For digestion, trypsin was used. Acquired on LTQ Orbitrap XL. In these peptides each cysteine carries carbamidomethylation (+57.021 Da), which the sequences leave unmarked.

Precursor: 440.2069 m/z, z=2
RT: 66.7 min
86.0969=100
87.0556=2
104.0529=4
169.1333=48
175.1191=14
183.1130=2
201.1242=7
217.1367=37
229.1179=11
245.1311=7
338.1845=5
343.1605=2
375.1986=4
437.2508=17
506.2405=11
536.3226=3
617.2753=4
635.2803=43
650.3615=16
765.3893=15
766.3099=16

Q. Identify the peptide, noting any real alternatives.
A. LMEMAER (almost certain)

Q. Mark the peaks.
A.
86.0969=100 imm(L/I)
87.0556=2 ?
104.0529=4 imm(M)
169.1333=48 ?
175.1191=14 y1
183.1130=2 ?
201.1242=7 ?
217.1367=37 a2
229.1179=11 ?
245.1311=7 b2
338.1845=5 ?
343.1605=2 ?
375.1986=4 y3
437.2508=17 ?
506.2405=11 y4
536.3226=3 ?
617.2753=4 y5-H2O
635.2803=43 y5
650.3615=16 ?
765.3893=15 ?
766.3099=16 ?
Likely also present: LDNVVYR (2+), giving 229.1179 is b2 | 338.1845 is y2 | 343.1605 is b3 | 437.2508 is y3 | 536.3226 is y4 | 650.3615 is y5 | 765.3893 is y6